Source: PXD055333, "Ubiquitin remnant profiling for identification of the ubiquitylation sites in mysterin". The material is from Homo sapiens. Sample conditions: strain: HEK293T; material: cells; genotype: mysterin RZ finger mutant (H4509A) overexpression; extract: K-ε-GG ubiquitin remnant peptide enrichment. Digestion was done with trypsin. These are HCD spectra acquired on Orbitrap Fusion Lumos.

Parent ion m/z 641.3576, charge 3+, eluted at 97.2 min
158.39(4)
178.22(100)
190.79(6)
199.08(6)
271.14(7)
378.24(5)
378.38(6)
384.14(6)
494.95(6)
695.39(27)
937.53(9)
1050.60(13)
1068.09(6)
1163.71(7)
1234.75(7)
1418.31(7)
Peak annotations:
  695.39 y5
  937.53 y6
  1050.60 y7
  1163.71 y8
  1234.75 y9
Ranked matches:
1. ISENLMAIIK[GG]PYFLR (prob. 90%)
Elemental formula: C89H144N22O23S | Monoisotopic mass: 1921.0495 Da | Precursor error: +0.7 ppm | Explained intensity: 28% | Backbone bonds with an ion: 5 of 14 | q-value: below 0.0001 | From protein: DNA excision repair protein ERCC-6-like (ERCC6L, Q2NKX8) | Residues: 313-327 | Species: Homo sapiens | Measured neutral mass: 1921.051 Da